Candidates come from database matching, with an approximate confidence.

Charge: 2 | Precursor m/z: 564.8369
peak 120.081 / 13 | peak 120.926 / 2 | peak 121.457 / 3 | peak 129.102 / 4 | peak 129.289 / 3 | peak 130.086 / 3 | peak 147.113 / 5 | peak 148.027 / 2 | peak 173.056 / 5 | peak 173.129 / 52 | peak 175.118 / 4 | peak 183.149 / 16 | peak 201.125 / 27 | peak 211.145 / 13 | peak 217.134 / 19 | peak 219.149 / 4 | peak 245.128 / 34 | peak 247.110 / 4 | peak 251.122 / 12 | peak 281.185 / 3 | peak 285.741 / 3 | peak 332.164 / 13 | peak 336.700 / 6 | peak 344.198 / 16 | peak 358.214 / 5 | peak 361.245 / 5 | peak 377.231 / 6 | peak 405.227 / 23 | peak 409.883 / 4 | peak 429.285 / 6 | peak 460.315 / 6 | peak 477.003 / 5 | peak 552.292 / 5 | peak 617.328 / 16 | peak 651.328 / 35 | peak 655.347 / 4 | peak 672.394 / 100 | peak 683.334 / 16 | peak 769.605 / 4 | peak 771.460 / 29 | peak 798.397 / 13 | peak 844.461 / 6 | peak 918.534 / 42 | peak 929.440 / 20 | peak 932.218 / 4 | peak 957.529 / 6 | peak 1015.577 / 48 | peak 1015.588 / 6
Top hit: LPFVPDVTLK - confident, 99%
Molecular formula: C55H89N11O14
Theoretical neutral mass: 1127.6590 Da
Explained intensity: 66%
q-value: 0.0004
Precursor neutral mass: 1127.659 Da
Residues whose order the peaks leave open: P5-D6, T8-L9
Peak assignments:
peak 120.081 / 13 <imm. F> | peak 120.926 / 2 <n/a> | peak 121.457 / 3 <n/a> | peak 129.102 / 4 <y1-H2O> | peak 129.289 / 3 <n/a> | peak 130.086 / 3 <y1-NH3> | peak 147.113 / 5 <y1> | peak 148.027 / 2 <n/a> | peak 173.056 / 5 <n/a> | peak 173.129 / 52 <int VT-CO> | peak 175.118 / 4 <n/a> | peak 183.149 / 16 <a2> | peak 201.125 / 27 <int VT> | peak 211.145 / 13 <b2> | peak 217.134 / 19 <int PF-CO> | peak 219.149 / 4 <n/a> | peak 245.128 / 34 <int PF> | peak 247.110 / 4 <n/a> | peak 251.122 / 12 <n/a> | peak 281.185 / 3 <n/a> | peak 285.741 / 3 <n/a> | peak 332.164 / 13 <n/a> | peak 336.700 / 6 <y6 2+> | peak 344.198 / 16 <int PFV> | peak 358.214 / 5 <b3> | peak 361.245 / 5 <y3> | peak 377.231 / 6 <y7-H2O 2+> | peak 405.227 / 23 <n/a> | peak 409.883 / 4 <n/a> | peak 429.285 / 6 <n/a> | peak 460.315 / 6 <y4> | peak 477.003 / 5 <n/a> | peak 552.292 / 5 <n/a> | peak 617.328 / 16 <n/a> | peak 651.328 / 35 <n/a> | peak 655.347 / 4 <int PFVPDV> | peak 672.394 / 100 <y6> | peak 683.334 / 16 <n/a> | peak 769.605 / 4 <n/a> | peak 771.460 / 29 <y7> | peak 798.397 / 13 <n/a> | peak 844.461 / 6 <n/a> | peak 918.534 / 42 <y8> | peak 929.440 / 20 <n/a> | peak 932.218 / 4 <n/a> | peak 957.529 / 6 <n/a> | peak 1015.577 / 48 <y9> | peak 1015.588 / 6 <n/a>

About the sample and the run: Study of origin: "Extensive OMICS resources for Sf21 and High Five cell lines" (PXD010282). The study covers Spodoptera frugiperda and Trichoplusia ni. Protease for the digest: trypsin. Charge deconvolution was applied to those fragments whose charge was readable.